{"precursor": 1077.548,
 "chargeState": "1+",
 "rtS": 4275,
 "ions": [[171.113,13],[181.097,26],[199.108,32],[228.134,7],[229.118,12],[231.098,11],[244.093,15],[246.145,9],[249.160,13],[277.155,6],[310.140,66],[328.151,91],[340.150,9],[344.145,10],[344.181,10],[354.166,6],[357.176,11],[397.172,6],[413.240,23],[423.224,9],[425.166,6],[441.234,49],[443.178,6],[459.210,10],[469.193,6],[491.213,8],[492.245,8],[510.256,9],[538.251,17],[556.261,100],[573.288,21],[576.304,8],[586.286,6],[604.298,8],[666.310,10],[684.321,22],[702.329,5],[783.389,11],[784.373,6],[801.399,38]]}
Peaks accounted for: 246.15: y2, 801.40: y7, 277.16: b2, 604.30: b5, 228.13: y2-18, 783.39: y7-18, 784.37: y7-17, 586.29: b5-18, 249.16: a2, 576.30: a5
Rank 1: YIPTELDQV
Probability: 90%
Runners-up: n/a
Elemental formula: C49H76N10O17; Theoretical neutral mass: 1076.5390 Da; Backbone bonds with an ion: 3 of 8; From protein: Eukaryotic translation initiation factor 3 subunit M (EIF3M, Q7L2H7); Position in protein: 139-147; Protein's organism: Homo sapiens; Neutral mass: 1076.541 Da; Residues whose order the peaks leave open: Y1-I2, P3-E5, L6-D7, Q8-V9

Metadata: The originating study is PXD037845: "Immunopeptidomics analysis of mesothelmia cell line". The sample was taken from Homo sapiens. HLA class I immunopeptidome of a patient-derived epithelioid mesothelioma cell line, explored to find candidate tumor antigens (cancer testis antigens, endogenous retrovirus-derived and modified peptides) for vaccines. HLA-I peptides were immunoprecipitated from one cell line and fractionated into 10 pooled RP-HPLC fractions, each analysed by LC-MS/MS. The peptides were measured without protease digestion. Analysis was carried out on Orbitrap Fusion.